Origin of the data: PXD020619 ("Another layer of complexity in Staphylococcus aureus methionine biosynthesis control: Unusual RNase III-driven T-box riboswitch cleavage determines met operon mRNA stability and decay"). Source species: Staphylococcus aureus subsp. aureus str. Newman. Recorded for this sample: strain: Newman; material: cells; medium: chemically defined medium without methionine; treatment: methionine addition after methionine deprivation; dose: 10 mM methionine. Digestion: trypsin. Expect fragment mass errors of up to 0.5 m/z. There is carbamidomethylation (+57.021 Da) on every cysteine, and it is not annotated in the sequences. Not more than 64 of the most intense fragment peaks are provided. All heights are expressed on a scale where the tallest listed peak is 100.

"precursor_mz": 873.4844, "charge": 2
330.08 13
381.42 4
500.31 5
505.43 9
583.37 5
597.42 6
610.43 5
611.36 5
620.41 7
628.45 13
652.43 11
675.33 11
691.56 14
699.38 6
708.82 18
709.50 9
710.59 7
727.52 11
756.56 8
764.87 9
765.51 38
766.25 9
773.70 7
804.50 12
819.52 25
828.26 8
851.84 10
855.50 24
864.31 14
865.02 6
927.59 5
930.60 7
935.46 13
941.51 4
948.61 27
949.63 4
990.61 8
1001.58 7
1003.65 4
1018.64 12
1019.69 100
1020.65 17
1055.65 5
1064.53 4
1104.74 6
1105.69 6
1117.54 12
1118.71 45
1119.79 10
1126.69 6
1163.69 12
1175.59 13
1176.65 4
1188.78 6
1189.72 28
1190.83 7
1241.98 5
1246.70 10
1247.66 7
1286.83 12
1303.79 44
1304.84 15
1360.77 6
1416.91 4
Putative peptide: TDLINAVAEQADLTK[Label:13C(6)15N(2)]K[Label:13C(6)15N(2)] - 99%
Modified residues: a heavy SILAC label on K15 and a heavy SILAC label on K16
Molecular formula: C62[13C]12H128N16[15N]4O27
Calculated mass: 1744.9542 Da
Precursor error: +0.0 ppm
Matched intensity: 63%
Bonds covered: 11 of 15
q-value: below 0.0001
Source protein: DNA-binding protein HU (hup, Q99U17)
Location: 4-19
Precursor neutral mass: 1744.954 Da
Order not fixed by the main ion series: T1-D2, L13-K16
Ion assignments:
505.43 → y4
610.43 → b6-H2O
611.36 → b6-NH3
620.41 → y5
628.45 → b6
652.43 → y12²⁺
691.56 → y6
699.38 → a7
709.50 → b7-H2O
727.52 → b7
756.56 → y14-H2O²⁺
765.51 → y14²⁺
819.52 → y7
927.59 → b9
930.60 → y8-H2O
948.61 → y8
949.63 → y8 isotope
1001.58 → y9-H2O
1019.69 → y9
1020.65 → y9 isotope
1055.65 → b10
1118.71 → y10
1119.79 → y10 isotope
1126.69 → b11
1189.72 → y11
1190.83 → y11 isotope
1286.83 → y12-NH3
1303.79 → y12
1304.84 → y12 isotope
1416.91 → y13